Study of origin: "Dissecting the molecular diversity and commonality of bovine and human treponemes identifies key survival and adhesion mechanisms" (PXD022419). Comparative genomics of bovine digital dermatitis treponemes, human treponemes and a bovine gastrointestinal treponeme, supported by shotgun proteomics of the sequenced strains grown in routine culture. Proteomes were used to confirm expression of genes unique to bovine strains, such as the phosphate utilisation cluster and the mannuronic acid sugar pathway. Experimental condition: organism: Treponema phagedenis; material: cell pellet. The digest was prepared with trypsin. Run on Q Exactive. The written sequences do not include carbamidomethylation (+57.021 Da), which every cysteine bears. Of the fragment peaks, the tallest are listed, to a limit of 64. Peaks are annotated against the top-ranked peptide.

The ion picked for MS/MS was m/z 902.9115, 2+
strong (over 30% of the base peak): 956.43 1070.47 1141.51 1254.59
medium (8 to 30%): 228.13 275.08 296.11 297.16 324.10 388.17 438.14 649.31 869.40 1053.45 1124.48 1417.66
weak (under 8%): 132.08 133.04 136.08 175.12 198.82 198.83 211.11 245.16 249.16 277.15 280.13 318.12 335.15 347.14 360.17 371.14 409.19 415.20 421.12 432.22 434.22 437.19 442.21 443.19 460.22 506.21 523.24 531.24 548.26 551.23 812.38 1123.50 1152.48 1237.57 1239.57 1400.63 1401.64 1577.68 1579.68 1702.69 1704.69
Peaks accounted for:
  175.12 y1
  335.15 y2
  434.22 y3
  548.26 y4
  649.31 y5
  812.38 y6
  869.40 y7
  956.43 y8
  1070.47 y9
  1141.51 y10
  1254.59 y11
  1417.66 y12
  1577.68 y13
  228.13 b2
  388.17 b3
  551.23 b4
  318.12 y2-NH3
  531.24 y4-NH3
  1053.45 y9-NH3
  1123.50 y10-H2O
  1124.48 y10-NH3
  1237.57 y11-NH3
  1400.63 y12-NH3
  211.11 b2-NH3
  371.14 b3-NH3
  360.17 a3
  523.24 a4
  249.16 YI-CO internal
  275.08 NC internal
  277.15 YI internal
  296.11 CY-CO internal
  324.10 CY internal
  437.19 CYI internal
  438.14 NCY internal
  133.04 imm C(cam)
  136.08 imm Y
  1401.64 y12-NH3 M+1
Rank 1: INCYIANSGYTNVCR [99%]
Modified residues: only the fixed ones | Monoisotopic mass: 1803.8032 Da | Mass error: +2.9 ppm | Backbone bonds with an ion: 13 of 14 | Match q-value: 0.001 | Specificity: one end was not made by the enzyme